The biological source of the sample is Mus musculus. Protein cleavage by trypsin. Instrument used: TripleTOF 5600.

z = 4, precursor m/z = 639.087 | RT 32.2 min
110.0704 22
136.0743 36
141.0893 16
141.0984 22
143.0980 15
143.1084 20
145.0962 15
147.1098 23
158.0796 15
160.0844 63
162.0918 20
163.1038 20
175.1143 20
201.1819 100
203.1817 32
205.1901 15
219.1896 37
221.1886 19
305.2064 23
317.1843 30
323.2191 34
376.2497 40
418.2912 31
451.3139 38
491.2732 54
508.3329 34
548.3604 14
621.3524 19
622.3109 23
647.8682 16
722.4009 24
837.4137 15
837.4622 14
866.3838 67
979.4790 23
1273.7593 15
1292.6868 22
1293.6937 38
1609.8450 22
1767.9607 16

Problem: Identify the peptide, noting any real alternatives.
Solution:
  (+304.21)-ADMEDLMSSK(+304.21)DDVGK(+304.21) (almost certain, 99%)

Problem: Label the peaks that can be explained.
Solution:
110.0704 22 unassigned
136.0743 36 unassigned
141.0893 16 unassigned
141.0984 22 unassigned
143.0980 15 unassigned
143.1084 20 unassigned
145.0962 15 unassigned
147.1098 23 unassigned
158.0796 15 unassigned
160.0844 63 unassigned
162.0918 20 unassigned
163.1038 20 unassigned
175.1143 20 unassigned
201.1819 100 unassigned
203.1817 32 unassigned
205.1901 15 unassigned
219.1896 37 unassigned
221.1886 19 unassigned
305.2064 23 unassigned
317.1843 30 unassigned
323.2191 34 unassigned
376.2497 40 b1
418.2912 31 unassigned
451.3139 38 y1
491.2732 54 b2
508.3329 34 y2
548.3604 14 unassigned
621.3524 19 unassigned
622.3109 23 b3
647.8682 16 unassigned
722.4009 24 y8++
837.4137 15 unassigned
837.4622 14 y5
866.3838 67 b5
979.4790 23 b6
1273.7593 15 unassigned
1292.6868 22 unassigned
1293.6937 38 unassigned
1609.8450 22 unassigned
1767.9607 16 unassigned

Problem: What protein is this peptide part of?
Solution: Myosin-10 (Myh10, Q61879), residues 1511 to 1525.